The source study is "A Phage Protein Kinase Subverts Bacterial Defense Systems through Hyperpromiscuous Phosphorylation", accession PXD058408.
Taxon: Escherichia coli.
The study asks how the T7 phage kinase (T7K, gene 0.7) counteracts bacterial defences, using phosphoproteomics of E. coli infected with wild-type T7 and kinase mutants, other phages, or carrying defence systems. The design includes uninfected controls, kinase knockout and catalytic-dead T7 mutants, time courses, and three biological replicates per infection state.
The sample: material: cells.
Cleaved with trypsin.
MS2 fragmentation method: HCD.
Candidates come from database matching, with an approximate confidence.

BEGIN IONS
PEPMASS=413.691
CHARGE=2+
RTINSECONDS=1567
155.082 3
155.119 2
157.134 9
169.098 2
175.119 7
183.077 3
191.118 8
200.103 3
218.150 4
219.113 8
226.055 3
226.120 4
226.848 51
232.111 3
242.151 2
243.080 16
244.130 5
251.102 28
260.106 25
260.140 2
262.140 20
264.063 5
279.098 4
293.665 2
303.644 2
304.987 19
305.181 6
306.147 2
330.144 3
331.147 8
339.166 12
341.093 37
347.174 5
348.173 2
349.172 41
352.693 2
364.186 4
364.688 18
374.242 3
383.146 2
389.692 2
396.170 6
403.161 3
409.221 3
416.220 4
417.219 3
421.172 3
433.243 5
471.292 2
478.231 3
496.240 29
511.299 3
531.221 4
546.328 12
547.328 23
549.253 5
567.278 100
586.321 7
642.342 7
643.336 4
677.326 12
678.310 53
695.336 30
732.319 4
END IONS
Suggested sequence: MQAFSDK 0.99
Chemical formula: C35H55N9O12S; Monoisotopic mass: 825.3691 Da; Matched intensity: 54%; Backbone bonds with an ion: 5 of 6; Precursor neutral mass: 825.367 Da
Annotation: 191.118 = internal AF-CO | 200.103 = internal QA | 219.113 = internal AF | 232.111 = a2 | 243.080 = b2-NH3 | 244.130 = y2-H2O | 260.106 = b2 | 262.140 = y2 | 306.147 = internal AFS | 331.147 = b3 | 339.166 = y6-H2O++ | 347.174 = internal QAF | 348.173 = y6++ | 349.172 = y3 | 421.172 = internal AFSD | 478.231 = y4-H2O | 496.240 = y4 | 567.278 = y5 | 677.326 = y6-H2O | 678.310 = y6-NH3 | 695.336 = y6